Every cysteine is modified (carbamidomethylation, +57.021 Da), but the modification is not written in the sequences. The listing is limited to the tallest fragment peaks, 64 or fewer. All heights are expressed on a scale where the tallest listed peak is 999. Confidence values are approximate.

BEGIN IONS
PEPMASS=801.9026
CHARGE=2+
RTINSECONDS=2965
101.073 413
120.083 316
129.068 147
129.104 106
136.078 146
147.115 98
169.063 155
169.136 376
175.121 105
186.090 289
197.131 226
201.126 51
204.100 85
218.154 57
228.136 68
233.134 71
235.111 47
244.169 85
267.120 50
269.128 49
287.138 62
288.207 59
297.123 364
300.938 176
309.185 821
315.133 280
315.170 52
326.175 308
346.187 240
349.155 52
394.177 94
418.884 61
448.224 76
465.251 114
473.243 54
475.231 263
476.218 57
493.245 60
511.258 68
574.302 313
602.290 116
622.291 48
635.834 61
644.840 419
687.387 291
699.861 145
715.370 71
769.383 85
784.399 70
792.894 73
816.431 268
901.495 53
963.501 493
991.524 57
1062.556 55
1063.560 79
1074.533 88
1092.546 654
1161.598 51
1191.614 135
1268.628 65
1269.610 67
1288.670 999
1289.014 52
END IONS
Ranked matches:
1. EGQPVEFEIVEGNR, 99%
PTMs: none
Formula: C69H107N19O25
Mass error: +13.8 ppm
Explained intensity: 71%
Bond coverage: 10 of 13
Measured neutral mass: 1601.791 Da
Specificity: one end was not made by the enzyme
Order not shown by the fragments: E1-Q3, G12-N13
Peaks accounted for:
- 175.12: y1
- 346.19: y3
- 475.23: y4
- 574.30: y5
- 687.39: y6
- 816.43: y7
- 963.50: y8
- 1092.55: y9
- 1191.61: y10
- 1288.67: y11
- 644.84: y11++
- 315.13: b3
- 511.26: b5
- 1074.53: y9-H2O
- 635.83: y11-H2O++
- 699.86: y12-H2O++
- 169.06: b2-H2O
- 297.12: b3-H2O
- 394.18: b4-H2O
- 493.25: b5-H2O
- 622.29: b6-H2O
- 287.14: a3
- 792.89: precursor-H2O++
- 169.14: internal PV-CO
- 186.09: internal GQ
- 197.13: internal PV
- 326.18: internal PVE
- 473.24: internal PVEF
- 602.29: internal PVEFE
- 715.37: internal PVEFEI
- 101.07: imm. Q
- 120.08: imm. F

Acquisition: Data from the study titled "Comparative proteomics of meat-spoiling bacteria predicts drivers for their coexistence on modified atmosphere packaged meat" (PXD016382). The sample: material: bacterial cells; medium: meat simulation medium; time: exponential growth phase. Proteins were digested with trypsin. The mass spectrometer used was Q Exactive HF-X, with HCD as the fragmentation method.